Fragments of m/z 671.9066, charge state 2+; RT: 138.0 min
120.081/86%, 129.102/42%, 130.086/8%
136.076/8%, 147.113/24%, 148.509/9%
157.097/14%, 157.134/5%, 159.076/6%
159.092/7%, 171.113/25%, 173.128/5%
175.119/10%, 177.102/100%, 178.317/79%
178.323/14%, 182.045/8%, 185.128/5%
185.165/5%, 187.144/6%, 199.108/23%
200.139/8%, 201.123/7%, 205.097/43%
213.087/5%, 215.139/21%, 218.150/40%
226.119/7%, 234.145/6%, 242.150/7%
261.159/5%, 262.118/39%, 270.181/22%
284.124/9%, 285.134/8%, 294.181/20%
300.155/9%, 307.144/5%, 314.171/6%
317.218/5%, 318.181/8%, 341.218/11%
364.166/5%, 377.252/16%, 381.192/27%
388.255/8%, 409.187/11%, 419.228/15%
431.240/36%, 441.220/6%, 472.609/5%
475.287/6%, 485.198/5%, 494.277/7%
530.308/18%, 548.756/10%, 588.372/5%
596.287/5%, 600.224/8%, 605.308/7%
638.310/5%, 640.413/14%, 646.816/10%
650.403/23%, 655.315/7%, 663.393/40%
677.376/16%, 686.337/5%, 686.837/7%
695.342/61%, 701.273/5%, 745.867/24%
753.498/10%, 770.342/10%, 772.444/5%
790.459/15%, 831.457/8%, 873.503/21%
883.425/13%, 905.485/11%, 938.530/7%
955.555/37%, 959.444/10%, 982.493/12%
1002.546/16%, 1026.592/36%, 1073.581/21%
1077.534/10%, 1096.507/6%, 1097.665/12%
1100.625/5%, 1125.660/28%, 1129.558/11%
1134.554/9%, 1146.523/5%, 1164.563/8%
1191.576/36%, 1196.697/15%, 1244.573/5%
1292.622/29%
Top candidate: not identified
Observed mass: 1341.799 Da

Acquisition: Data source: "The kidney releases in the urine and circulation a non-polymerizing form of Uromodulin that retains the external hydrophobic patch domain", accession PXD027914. Sample details: organism: Homo sapiens; method: Orbitrap Fusion Lumos, trypsin digest, EThcD. The proteins were cleaved with trypsin. The fragmentation method was HCD.